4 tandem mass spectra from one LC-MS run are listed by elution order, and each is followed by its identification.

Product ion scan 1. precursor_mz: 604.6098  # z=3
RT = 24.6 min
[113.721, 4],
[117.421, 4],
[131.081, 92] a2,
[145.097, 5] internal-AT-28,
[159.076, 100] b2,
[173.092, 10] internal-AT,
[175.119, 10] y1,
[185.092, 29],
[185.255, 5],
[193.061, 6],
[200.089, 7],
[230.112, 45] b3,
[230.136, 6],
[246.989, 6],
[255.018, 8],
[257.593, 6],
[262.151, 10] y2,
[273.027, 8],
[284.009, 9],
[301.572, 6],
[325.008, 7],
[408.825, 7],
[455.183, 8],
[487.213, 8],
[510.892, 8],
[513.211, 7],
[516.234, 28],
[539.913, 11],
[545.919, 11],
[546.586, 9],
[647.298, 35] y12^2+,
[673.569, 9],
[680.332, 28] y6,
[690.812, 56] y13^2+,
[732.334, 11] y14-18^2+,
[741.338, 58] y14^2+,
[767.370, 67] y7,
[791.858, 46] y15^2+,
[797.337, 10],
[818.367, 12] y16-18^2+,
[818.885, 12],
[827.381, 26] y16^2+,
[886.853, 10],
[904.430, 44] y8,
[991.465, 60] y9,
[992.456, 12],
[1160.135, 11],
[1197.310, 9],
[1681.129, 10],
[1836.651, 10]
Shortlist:
1. SAATTSSSQSHSSSMISR (0.99)

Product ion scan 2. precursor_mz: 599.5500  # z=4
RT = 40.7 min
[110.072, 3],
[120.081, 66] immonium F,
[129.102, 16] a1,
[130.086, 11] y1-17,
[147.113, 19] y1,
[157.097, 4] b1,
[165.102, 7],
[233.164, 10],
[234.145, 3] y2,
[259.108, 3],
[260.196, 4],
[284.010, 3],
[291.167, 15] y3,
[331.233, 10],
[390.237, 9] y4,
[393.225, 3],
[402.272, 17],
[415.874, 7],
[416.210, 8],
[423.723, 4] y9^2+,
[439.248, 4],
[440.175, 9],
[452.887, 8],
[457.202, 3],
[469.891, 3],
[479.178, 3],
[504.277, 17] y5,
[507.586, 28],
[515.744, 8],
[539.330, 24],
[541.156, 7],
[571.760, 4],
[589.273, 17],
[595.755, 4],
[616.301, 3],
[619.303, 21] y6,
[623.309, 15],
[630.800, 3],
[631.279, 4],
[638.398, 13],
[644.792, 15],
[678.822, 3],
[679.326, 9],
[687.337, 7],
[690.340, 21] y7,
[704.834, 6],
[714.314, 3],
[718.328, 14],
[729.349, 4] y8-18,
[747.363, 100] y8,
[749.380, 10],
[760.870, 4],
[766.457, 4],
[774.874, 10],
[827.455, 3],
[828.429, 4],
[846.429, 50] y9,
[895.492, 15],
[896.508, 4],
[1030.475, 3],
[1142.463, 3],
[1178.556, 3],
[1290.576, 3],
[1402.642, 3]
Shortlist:
1. [Carbamyl]-IQLLDDYPKC[Carbamidomethyl]FIVGADNVGSK (0.90)

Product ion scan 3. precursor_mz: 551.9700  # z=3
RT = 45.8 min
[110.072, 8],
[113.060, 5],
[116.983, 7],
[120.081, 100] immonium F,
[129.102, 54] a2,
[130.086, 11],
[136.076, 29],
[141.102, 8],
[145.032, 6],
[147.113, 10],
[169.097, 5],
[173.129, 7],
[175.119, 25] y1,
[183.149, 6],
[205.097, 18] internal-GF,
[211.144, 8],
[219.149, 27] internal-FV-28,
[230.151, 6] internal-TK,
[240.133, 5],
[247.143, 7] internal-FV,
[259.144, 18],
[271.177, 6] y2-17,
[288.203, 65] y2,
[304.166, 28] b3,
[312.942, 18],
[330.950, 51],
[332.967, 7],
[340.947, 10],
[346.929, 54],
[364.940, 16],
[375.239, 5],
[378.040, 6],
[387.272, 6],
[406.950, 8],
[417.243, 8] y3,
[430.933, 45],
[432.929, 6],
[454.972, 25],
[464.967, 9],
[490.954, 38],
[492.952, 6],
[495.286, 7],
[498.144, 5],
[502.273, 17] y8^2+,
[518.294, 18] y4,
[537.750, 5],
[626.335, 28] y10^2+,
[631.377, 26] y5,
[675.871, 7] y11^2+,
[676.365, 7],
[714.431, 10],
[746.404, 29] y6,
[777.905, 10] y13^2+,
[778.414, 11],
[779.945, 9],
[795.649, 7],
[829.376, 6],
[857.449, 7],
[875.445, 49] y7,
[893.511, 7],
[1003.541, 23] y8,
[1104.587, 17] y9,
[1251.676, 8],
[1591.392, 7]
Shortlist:
1. VGFVFTKEDLTEIR (0.90)

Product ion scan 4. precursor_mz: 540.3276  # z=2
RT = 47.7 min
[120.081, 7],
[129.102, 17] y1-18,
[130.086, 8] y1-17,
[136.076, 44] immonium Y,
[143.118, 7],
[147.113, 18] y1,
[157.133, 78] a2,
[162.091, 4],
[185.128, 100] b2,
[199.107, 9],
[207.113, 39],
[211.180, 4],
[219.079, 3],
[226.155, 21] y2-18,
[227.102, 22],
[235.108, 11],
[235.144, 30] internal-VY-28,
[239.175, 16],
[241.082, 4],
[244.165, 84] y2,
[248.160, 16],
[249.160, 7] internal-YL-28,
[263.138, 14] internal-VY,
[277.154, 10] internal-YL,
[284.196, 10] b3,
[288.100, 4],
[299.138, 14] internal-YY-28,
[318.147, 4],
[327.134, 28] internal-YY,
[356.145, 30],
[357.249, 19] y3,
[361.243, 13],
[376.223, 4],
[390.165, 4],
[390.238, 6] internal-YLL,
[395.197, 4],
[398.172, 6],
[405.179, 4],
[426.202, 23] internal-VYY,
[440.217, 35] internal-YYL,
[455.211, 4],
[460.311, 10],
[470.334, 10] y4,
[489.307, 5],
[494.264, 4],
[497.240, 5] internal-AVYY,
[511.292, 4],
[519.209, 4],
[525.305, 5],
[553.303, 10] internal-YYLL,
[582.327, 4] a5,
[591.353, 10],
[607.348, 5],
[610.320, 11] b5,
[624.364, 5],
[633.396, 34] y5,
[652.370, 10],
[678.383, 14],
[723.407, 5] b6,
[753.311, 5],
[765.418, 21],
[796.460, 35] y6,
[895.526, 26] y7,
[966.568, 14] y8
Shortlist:
1. IAVYYLLPK (0.99)

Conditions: The material is from Homo sapiens. Fragmentation used: HCD.